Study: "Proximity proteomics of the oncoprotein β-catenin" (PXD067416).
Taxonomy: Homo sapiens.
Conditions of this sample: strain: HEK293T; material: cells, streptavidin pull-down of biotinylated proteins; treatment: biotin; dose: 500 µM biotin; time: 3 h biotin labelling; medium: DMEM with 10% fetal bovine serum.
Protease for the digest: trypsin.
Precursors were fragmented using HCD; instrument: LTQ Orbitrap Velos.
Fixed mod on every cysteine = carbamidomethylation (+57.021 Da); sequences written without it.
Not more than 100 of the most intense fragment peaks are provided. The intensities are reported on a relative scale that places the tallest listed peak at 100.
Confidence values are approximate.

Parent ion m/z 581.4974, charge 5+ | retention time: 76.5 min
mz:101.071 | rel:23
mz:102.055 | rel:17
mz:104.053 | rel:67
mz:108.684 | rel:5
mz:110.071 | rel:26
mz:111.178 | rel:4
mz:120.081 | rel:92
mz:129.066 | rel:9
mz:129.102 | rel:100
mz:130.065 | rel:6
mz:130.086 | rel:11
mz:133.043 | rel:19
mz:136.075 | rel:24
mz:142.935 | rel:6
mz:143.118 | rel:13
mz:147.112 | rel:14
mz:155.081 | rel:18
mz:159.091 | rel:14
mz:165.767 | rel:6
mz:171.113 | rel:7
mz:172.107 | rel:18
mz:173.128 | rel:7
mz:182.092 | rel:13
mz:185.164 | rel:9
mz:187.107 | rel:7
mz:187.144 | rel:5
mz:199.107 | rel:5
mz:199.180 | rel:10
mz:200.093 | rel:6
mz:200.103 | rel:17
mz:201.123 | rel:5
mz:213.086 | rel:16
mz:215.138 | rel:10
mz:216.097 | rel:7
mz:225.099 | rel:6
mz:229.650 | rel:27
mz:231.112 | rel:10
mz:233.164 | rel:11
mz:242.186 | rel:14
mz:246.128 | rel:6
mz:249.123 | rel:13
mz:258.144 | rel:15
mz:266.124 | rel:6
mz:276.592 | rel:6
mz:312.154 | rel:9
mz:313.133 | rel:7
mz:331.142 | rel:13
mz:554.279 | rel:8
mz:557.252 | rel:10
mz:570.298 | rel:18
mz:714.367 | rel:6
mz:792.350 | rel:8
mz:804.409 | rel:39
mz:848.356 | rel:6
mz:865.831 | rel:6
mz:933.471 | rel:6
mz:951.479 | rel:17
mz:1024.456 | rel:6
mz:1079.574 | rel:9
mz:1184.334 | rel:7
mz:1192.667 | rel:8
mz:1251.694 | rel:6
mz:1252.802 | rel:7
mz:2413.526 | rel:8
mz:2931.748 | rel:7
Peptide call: QAMPFKCMQLTDFILKFPHSAHQK (good, 90%)
Chemical formula: C132H203N35O33S3 | Monoisotopic mass: 2902.4445 Da | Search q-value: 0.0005 | From protein: Large ribosomal subunit protein eL14 (RPL14, P50914) | Residues: 48-71 | Taxon: Homo sapiens | Precursor neutral mass: 2902.451 Da
Assigned peaks:
- y1-H2O, 129.102
- F immonium, 120.081
- M immonium, 104.053
- y7, 804.409
- H immonium, 110.071
- a1, 101.071
- C(cam) immonium, 133.043
- y5, 570.298
- a2, 172.107
- y8, 951.479
- b2, 200.103
- y2-NH3, 258.144
- y1, 147.112
- internal LK, 242.186
- b2-H2O, 182.092
- b3, 331.142
- y1-NH3, 130.086
- b5-H2O, 557.252
- internal LT, 215.138
- y9, 1079.574
- y10, 1192.667
- internal PFKCMQ, 792.350
- b3-H2O, 313.133
- internal HS, 225.099
- internal HQ, 266.124
- y8-H2O, 933.471
- internal LT-CO, 187.144